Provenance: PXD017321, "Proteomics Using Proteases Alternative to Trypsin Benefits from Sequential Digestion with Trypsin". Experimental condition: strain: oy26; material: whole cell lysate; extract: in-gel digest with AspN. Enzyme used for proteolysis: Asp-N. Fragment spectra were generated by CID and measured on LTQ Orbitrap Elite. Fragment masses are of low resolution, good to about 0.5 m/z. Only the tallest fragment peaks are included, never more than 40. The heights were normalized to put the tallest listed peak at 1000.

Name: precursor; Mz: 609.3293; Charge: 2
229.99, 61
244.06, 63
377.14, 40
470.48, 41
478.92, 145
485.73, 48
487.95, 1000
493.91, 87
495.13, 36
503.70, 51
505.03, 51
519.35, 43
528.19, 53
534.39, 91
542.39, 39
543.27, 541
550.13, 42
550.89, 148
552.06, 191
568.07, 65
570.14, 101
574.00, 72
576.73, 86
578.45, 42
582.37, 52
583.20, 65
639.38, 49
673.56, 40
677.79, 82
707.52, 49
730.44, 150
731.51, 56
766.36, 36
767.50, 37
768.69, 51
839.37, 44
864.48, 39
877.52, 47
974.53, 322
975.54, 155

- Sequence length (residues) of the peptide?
  Number of residues: 11.

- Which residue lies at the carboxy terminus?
  Lysine (K).

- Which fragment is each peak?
  673.56 y_6 | 730.44 y_7 | 877.52 y_8 | 974.53 y_9 | 552.06 y_10^2 | 244.06 b_2 | 478.92 y_9-18^2 | 528.19 b_5-17 | 839.37 b_8-18 | 487.95 y_9^2 or b_4 | 731.51 y_7+i | 975.54 y_9+i

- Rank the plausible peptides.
  DQPFGSPKITK (confidence 99%)